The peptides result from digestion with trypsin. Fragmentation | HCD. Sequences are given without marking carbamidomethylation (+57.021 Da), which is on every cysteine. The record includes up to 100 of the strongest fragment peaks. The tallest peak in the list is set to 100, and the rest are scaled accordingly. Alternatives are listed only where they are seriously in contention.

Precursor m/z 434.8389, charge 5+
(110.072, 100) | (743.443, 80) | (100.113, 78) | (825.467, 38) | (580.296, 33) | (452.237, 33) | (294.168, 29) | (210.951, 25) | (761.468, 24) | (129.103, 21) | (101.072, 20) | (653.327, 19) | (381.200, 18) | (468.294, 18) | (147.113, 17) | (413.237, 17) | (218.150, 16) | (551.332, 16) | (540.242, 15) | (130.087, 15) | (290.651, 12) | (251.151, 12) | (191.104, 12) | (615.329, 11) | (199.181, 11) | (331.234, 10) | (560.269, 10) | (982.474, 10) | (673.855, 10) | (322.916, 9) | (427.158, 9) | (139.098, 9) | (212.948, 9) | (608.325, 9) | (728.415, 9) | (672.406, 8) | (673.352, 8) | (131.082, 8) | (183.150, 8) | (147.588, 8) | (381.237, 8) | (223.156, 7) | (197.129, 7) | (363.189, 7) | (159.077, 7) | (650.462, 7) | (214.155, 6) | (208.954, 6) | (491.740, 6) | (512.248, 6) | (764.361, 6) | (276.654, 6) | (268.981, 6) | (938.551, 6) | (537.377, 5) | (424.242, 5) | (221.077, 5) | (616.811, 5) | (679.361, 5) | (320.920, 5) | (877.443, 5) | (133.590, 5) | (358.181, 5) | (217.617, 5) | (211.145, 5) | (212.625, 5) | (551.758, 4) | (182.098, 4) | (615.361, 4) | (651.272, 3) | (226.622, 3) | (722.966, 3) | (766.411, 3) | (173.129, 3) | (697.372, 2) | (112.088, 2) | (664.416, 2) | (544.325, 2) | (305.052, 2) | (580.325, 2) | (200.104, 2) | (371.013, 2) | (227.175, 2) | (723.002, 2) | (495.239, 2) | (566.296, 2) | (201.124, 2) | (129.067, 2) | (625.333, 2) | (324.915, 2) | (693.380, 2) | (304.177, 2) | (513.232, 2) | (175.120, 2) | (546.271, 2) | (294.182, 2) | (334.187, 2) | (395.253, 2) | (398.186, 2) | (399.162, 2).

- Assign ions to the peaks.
  immonium H = 110.072, y7 = 825.467, b5 = 580.296, b4 = 452.237, b2 = 294.168, y7-CH4SO = 761.468, y1-H2O = 129.103, immonium Q = 101.072, b3 = 381.200, y4 = 468.294, y1 = 147.113, y7++ = 413.237, y2 = 218.150, y5-CH4SO = 551.332, y1-NH3 = 130.087, b5++ = 290.651, int. HI = 251.151, b3++ = 191.104, y5 = 615.329, int. II-CO = 199.181, y3 = 331.234, b10++ = 560.269, b9 = 982.474, b12++ isotope = 673.855, int. SSDH = 427.158, int. PLM(ox)HL = 608.325, y6 = 728.415, b12++ = 673.352, int. SA-CO = 131.082, int. IP-CO = 183.150, b2++ = 147.588, y7-CH4SO++ = 381.237, int. HI-CO = 223.156, b3-H2O = 363.189, int. SA = 159.077, b9++ = 491.740, y8 = 938.551, a4 = 424.242, b11++ = 616.811, int. PLM(ox)HLA = 679.361, int. PLM(ox) = 358.181, b4-H2O++ = 217.617, int. IP = 211.145, b10-NH3++ = 551.758, b3-H2O++ = 182.098, b4++ = 226.622, immonium R-NH3 = 112.088, y6-CH4SO = 664.416, int. AQ = 200.104, int. II = 227.175, int. PLM(ox)H = 495.239, y2-NH3 = 201.124, b6 = 693.380, int. LM(ox)H = 398.186

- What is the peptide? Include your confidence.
  RHSAQLSSDHIIPLM(ox)HLAK
How sure: 0.99